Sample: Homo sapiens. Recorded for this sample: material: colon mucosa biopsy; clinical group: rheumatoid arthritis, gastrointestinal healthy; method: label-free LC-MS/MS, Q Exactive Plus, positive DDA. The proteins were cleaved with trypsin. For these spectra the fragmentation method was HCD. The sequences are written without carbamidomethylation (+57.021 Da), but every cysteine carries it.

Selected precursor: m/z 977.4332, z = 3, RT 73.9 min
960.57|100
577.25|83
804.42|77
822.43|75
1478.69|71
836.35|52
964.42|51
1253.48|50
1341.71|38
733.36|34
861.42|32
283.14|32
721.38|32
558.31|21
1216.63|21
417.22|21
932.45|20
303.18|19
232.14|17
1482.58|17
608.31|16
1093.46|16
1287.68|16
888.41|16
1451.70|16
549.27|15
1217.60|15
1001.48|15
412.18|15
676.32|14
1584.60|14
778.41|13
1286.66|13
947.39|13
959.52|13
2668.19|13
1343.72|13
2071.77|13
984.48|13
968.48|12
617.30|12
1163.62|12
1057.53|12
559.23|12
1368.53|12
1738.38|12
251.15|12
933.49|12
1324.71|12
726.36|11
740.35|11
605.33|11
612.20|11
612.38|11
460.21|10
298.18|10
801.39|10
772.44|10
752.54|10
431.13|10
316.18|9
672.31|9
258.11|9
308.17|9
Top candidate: LHGHLYTPGQEITNDCEQCVCNAGR as its M+1 isotope
Match confidence: fairly high
Other possibilities: none in contention
Share of listed intensity explained: 48%
Backbone bonds with an ion: 17 of 24
From protein: Mucin-2 (MUC2, Q02817)
Precursor neutral mass: 2929.278 Da (M+1 peak)
Order not shown by the fragments: L1-H2, H4-L5, P8-E11, I12-T13, G24-R25
Peak annotations:
  232.14 y2 +GR
  303.18 y3 +A
  417.22 y4 +N
  577.25 y5 +C
  676.32 y6 +V
  836.35 y7 +C
  964.42 y8 +Q
  1093.46 y9 +E
  1253.48 y10 +C
  1368.53 y11 +D
  1482.58 y12 +N
  251.15 b2 +LH
  308.17 b3 +G
  558.31 b5 +HL
  721.38 b6 +Y
  822.43 b7 +T
  617.30 b11++
  947.39 y8-NH3
  804.42 b7-H2O
  608.31 b11-H2O++
  258.11 int(QE)
  283.14 int(PGQ)
  412.18 int(PGQE)